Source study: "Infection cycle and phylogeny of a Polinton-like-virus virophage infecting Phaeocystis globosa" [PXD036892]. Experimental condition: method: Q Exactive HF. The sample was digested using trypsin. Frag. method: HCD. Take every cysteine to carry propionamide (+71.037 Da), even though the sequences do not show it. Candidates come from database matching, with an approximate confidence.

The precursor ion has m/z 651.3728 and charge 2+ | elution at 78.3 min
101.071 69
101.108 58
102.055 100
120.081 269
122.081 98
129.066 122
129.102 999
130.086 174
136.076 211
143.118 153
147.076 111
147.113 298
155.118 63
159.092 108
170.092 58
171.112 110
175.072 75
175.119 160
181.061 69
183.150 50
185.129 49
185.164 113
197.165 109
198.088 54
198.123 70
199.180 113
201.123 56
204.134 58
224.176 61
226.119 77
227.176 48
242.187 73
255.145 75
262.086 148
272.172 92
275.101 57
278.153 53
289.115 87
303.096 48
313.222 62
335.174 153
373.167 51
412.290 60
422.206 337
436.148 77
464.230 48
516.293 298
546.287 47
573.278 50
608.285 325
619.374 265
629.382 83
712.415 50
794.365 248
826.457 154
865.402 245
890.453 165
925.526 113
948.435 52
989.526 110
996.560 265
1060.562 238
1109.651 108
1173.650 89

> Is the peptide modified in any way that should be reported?
Modified: yes (oxidation on M6).

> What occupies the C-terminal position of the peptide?
Arginine (R)

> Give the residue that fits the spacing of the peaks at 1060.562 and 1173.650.
Gap 113.088: leucine or isoleucine (L/I), residue mass 113.084.

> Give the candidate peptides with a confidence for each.
KLAVNM[+15.9949]IPFPR (prob. 0.99)

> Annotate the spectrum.
175.12: y1
272.17: y2
516.29: y4
629.38: y5
890.45: y7
989.53: y8
1060.56: y9
1173.65: y10
242.19: b2
313.22: b3
412.29: b4
255.15: y2-NH3
712.42: y6-CH4SO
826.46: y7-CH4SO
925.53: y8-CH4SO
996.56: y9-CH4SO
1109.65: y10-CH4SO
224.18: b2-H2O
101.11: a1
619.37: precursor-CH4SO^2
120.08: imm. F

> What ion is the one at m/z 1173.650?
The annotation at m/z 1173.650 is y10, which stands for the last 10 residues (LAVNMIPFPR), charge 1+.

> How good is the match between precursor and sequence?
The deviation from the calculated m/z of 651.3736 is -1.2 ppm.